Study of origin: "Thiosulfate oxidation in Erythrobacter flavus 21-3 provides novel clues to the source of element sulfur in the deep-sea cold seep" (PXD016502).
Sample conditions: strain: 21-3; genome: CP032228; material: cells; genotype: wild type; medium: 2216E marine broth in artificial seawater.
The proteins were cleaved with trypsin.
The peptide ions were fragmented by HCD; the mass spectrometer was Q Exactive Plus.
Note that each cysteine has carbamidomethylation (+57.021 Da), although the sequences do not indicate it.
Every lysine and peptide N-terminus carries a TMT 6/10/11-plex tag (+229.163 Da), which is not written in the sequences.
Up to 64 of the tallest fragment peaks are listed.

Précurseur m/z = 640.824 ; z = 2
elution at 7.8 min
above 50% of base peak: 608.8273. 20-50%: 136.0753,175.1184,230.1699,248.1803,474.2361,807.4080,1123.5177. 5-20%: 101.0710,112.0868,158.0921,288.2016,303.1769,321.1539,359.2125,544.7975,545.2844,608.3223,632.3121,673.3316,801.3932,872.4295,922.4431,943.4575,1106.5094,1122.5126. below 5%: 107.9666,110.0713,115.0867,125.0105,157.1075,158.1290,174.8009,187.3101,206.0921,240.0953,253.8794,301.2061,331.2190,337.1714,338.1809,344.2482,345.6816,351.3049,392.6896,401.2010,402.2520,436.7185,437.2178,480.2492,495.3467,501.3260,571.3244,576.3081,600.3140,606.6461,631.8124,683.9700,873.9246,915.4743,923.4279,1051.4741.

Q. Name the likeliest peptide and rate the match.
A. EDAQQAAYR
Reliability: confident

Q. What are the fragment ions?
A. y1 175.1184 | whole tag 230.1699 | y7 807.4080 | b2 474.2361 | immonium Y 136.0753 | b3 545.2844 | b7 943.4575 | b4 673.3316 | y2-NH3 321.1539 | b6 872.4295 | b5 801.3932 | immonium Q 101.0710 | y1-NH3 158.0921 | y8 922.4431 | y5 608.3223 | b1 359.2125 | parent-NH3^2 632.3121 | immonium R-NH3 112.0868 | a1 331.2190 | parent-H2O^2 631.8124 | y4 480.2492 | a7 915.4743 | y1-H2O 157.1075 | y2 338.1809